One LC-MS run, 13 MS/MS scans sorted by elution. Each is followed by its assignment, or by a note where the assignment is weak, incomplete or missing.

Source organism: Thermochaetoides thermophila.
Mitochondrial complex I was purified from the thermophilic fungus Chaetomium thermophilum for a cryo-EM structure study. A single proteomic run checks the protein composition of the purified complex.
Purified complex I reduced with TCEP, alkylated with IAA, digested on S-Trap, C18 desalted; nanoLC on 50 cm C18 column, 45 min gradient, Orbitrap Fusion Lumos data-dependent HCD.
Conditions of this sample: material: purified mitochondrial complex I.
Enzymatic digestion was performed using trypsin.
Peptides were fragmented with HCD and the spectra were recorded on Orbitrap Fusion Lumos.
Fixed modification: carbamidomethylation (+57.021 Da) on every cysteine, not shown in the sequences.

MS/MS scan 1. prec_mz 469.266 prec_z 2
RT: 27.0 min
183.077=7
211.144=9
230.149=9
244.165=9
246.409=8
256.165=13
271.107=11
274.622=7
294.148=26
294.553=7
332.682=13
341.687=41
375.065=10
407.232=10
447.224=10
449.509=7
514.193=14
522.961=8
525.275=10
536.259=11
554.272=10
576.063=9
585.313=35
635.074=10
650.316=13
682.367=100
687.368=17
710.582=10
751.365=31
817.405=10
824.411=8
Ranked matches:
  AAIPPGFHK (probable, 90%)
Peak annotations: y5+ at 585.313, y6+ at 682.367, y6++ at 341.687, b3+ at 256.165, int(PPGFH) at 536.259

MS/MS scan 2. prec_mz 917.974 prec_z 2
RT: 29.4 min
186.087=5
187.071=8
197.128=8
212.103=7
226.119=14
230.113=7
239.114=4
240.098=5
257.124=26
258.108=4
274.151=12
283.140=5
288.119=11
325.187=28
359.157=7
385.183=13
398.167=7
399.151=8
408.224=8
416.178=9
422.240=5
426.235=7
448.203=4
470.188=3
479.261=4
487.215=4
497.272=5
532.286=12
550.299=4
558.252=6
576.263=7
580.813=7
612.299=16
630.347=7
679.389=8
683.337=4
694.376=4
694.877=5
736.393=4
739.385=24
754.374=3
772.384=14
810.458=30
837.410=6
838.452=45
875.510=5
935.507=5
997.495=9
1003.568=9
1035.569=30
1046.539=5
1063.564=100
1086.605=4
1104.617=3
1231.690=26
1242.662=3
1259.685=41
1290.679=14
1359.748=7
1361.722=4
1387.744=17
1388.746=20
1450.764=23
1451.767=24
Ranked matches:
  AGQQPTRVPQPVQTADAA (confident, 99%)
Peak annotations: y5+ at 448.203, y6+ at 576.263, y8+ at 772.384, y10+ at 997.495, y14+ at 1450.764, b3+ at 257.124, b4+ at 385.183, b7+ at 739.385, b8+ at 838.452, b9+ at 935.507, b10+ at 1063.564, b10++ at 532.286, b11++ at 580.813, b12+ at 1259.685, b12++ at 630.347, b13+ at 1387.744, b13++ at 694.376, y3-H2O+ at 258.108, y6-H2O+ at 558.252, y8-H2O+ at 754.374, b3-H2O+ at 239.114, b3-NH3+ at 240.098, b10-NH3+ at 1046.539, b12-NH3+ at 1242.662, b14-NH3++ at 736.393, a8+ at 810.458, a10+ at 1035.569, a12+ at 1231.690, a13+ at 1359.748, int(GQ) at 186.087, int(AD) at 187.071, int(VP) at 197.128, int(QT-H2O) at 212.103, int(QP) at 226.119, int(QT) at 230.113, int(TAD) at 288.119, int(VPQ) at 325.187, int(TADA) at 359.157, int(QTAD) at 416.178, int(VPQP) at 422.240, int(PVQT) at 426.235, int(PVQTA) at 497.272, int(PQPVQ) at 550.299, int(PVQTAD) at 612.299, int(PTRVPQ) at 679.389, b13++ isotope at 694.877, b13+ isotope at 1388.746, y14+ isotope at 1451.767

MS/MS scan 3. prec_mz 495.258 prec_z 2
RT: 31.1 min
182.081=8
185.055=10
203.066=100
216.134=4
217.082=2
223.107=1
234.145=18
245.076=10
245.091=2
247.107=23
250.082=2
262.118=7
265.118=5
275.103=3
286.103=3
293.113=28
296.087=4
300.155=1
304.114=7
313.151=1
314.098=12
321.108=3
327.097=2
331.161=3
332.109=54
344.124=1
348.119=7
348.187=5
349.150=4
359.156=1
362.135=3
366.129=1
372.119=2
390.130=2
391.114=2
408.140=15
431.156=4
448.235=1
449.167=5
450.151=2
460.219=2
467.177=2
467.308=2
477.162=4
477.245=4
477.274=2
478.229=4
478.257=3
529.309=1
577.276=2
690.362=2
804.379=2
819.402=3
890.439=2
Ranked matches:
  VAELEAAMR (probable, 90%)
Peak annotations: y4+ at 448.235, y5+ at 577.276, y6+ at 690.362, y7+ at 819.402, y8+ at 890.439, b3+ at 300.155

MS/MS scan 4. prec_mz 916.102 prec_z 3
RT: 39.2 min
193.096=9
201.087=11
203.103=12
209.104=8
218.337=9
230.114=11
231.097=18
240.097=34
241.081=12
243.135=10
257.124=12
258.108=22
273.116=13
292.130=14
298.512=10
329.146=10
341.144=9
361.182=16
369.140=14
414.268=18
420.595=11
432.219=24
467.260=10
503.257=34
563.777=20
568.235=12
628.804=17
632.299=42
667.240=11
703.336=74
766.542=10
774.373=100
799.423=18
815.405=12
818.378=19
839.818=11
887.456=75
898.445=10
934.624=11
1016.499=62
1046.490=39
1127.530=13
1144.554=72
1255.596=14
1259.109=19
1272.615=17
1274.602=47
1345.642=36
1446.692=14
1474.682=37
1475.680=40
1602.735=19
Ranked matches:
  TETQAMRIDVEAEQQELAAEAAADR (confident, 99%)
Peak annotations: y3+ at 361.182, y4+ at 432.219, y5+ at 503.257, y6+ at 632.299, y7+ at 703.336, y8+ at 774.373, y9+ at 887.456, y10+ at 1016.499, y11+ at 1144.554, y12+ at 1272.615, b2+ at 231.097, b7+ at 818.378, b9+ at 1046.490, b11+ at 1274.602, b12+ at 1345.642, b13+ at 1474.682, b14+ at 1602.735, y2-NH3+ at 273.116, y11-H2O++ at 563.777, y12-NH3+ at 1255.596, b11-H2O++ at 628.804, a2+ at 203.103, a13+ at 1446.692, int(EA) at 201.087, int(TQ) at 230.114, int(EQ-H2O) at 240.097, int(EL) at 243.135, int(QQ) at 257.124, int(EQ) at 258.108, int(AEQ) at 329.146, b13+ isotope at 1475.680

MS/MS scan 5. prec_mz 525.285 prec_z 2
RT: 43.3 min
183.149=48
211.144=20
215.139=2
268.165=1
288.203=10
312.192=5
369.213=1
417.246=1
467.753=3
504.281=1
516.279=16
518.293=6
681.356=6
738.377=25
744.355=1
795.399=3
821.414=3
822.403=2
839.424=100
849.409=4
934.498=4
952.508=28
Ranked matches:
  FVDLASELR (probable, 90%)
Peak annotations: y2+ at 288.203, y3+ at 417.246, y4+ at 504.281, b7-H2O+ at 744.355, prec-H2O++ at 516.279

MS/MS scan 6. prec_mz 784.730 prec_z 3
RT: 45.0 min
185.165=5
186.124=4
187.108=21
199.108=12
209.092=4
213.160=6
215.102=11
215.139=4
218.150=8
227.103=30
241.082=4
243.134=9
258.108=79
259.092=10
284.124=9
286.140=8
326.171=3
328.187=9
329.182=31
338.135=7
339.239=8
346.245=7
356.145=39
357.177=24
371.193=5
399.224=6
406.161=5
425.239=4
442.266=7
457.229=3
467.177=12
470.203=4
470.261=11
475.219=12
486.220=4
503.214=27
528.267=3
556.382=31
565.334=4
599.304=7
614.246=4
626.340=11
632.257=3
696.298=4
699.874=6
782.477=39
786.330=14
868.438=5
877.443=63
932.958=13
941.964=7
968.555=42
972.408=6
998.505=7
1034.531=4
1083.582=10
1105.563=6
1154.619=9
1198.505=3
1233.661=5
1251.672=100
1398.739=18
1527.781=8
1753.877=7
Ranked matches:
  AADVLEPEEFPADWPEPLKAK (confident, 99%)
Peak annotations: y2+ at 218.150, y3+ at 346.245, y5+ at 556.382, y7+ at 782.477, y8+ at 968.555, y9+ at 1083.582, y10+ at 1154.619, y11+ at 1251.672, y11++ at 626.340, y12+ at 1398.739, y12++ at 699.874, y13+ at 1527.781, y15+ at 1753.877, y15++ at 877.443, y16++ at 941.964, y17++ at 998.505, y19++ at 1105.563, b3+ at 258.108, b4+ at 357.177, b5+ at 470.261, b6+ at 599.304, y11-H2O+ at 1233.661, y15-H2O++ at 868.438, y16-H2O++ at 932.958, a4+ at 329.182, a5+ at 442.266, int(VL-CO) at 185.165, int(DV-CO) at 187.108, int(EP-CO) at 199.108, int(EP-H2O) at 209.092, int(VL) at 213.160, int(DV) at 215.102, int(LE-CO) at 215.139, int(EP) at 227.103, int(EE-H2O) at 241.082, int(LE) at 243.134, int(EE) at 259.092, int(PAD) at 284.124, int(ADV) at 286.140, int(DVL) at 328.187, int(EPE-H2O) at 338.135, int(PLK) at 339.239, int(EPE) at 356.145, int(ADVL) at 399.224, int(EEF) at 406.161, int(DVLE) at 457.229, int(PADW) at 470.203, int(PEEF) at 503.214, int(PEPLK) at 565.334, int(PADWPE) at 696.298

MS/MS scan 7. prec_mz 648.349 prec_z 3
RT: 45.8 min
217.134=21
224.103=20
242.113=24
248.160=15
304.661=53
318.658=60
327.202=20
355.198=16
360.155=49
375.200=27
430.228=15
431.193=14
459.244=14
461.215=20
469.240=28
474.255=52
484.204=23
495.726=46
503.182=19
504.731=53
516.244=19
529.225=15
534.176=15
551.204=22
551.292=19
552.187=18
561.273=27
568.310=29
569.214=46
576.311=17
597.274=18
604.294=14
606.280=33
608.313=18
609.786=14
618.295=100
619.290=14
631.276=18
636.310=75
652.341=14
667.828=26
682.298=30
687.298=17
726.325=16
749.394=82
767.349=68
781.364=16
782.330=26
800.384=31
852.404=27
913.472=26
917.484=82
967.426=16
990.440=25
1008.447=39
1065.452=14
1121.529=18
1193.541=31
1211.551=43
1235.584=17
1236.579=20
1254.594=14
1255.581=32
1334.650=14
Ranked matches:
  LLPM(+15.99)EEALLPAPTFTQR (probable, 90%)
Peak annotations: y4+ at 551.292, y5+ at 652.341, y6+ at 749.394, y6++ at 375.200, y8+ at 917.484, y8++ at 459.244, b7+ at 800.384, b8+ at 913.472

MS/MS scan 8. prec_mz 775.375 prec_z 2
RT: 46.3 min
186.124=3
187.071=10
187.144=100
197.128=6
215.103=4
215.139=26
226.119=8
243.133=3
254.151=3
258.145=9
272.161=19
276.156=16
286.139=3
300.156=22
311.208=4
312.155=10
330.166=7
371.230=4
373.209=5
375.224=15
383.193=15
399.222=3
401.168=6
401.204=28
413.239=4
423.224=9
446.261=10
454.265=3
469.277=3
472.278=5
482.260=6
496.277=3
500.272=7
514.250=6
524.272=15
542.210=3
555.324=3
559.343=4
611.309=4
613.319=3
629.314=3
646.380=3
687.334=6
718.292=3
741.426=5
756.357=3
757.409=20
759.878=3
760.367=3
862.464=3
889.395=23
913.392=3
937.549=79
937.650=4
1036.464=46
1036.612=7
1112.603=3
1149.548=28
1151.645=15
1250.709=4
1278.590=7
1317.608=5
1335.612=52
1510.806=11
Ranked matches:
  TLGELFDSYTFEK (confident, 99%)
Peak annotations: y2+ at 276.156, y3+ at 423.224, y4+ at 524.272, y5+ at 687.334, y7+ at 889.395, y8+ at 1036.464, y9+ at 1149.548, y10+ at 1278.590, y11+ at 1335.612, b2+ at 215.139, b3+ at 272.161, b4+ at 401.204, y2-H2O+ at 258.145, y6-H2O+ at 756.357, y11-H2O+ at 1317.608, b2-H2O+ at 197.128, b3-H2O+ at 254.151, b4-H2O+ at 383.193, b5-H2O+ at 496.277, a2+ at 187.144, a4+ at 373.209, int(GE) at 187.071, int(EL) at 243.133, int(LGE) at 300.156, int(LGEL) at 413.239

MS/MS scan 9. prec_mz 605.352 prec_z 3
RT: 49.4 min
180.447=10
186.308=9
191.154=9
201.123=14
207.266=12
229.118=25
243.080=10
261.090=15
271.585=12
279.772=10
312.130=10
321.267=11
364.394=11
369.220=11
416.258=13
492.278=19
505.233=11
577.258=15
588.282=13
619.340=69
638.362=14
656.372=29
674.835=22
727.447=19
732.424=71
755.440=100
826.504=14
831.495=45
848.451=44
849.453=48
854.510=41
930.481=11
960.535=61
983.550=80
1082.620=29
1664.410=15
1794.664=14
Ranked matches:
  LRAVDTVVEVLSNSLAK (probable, 90%)
Peak annotations: y6+ at 619.340, y7+ at 732.424, y8+ at 831.495, y9+ at 960.535, b6+ at 656.372, b7+ at 755.440, b8+ at 854.510, b9+ at 983.550, b9++ at 492.278, b10+ at 1082.620, y2-NH3+ at 201.123, b6-H2O+ at 638.362, b7-H2O++ at 369.220, a7+ at 727.447, int(VE) at 229.118

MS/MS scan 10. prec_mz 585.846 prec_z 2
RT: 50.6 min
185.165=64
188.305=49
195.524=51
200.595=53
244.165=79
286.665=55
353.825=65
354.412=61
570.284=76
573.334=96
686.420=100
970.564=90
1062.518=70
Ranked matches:
  SLNGLIGDLLR (probable, 90%)
Peak annotations: y5+ at 573.334, y6+ at 686.420, y9+ at 970.564

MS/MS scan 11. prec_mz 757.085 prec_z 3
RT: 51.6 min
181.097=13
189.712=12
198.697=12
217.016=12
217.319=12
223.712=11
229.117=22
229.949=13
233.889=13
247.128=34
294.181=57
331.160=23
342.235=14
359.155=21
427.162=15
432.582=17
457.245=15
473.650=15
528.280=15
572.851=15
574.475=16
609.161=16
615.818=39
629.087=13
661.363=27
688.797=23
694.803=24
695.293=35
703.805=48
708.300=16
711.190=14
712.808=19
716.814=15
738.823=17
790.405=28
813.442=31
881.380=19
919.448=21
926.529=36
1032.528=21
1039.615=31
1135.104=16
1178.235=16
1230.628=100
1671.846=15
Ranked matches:
  KAGDGVLATLLPTLEEGLQTSR (probable, 90%)
Peak annotations: y6+ at 661.363, y7+ at 790.405, y8+ at 919.448, y9+ at 1032.528, y11+ at 1230.628, y11++ at 615.818, b6+ at 528.280, b9+ at 813.442, b10+ at 926.529, b11+ at 1039.615

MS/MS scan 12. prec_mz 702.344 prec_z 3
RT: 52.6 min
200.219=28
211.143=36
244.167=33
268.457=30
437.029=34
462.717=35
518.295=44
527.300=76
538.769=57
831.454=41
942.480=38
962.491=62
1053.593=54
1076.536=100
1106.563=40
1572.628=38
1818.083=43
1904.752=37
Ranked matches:
  EGGNAESAVNTLMDVVVNSAK (possible, 60%)
  none of these (possible, 40%)
Peak annotations: y5+ at 518.295, y8+ at 831.454, y9+ at 962.491

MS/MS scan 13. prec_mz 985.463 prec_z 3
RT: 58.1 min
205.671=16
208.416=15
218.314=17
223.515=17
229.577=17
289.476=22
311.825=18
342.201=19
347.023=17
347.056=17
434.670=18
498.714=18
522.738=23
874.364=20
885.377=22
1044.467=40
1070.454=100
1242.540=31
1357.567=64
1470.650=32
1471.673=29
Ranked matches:
  QCIIDDEVALLDVLDTAGQEEYSAMR (probable, 90%)
Peak annotations: y7+ at 885.377, y9+ at 1070.454, y11+ at 1242.540, y12+ at 1357.567, y13+ at 1470.650, b7+ at 874.364, b9+ at 1044.467, int(IID) at 342.201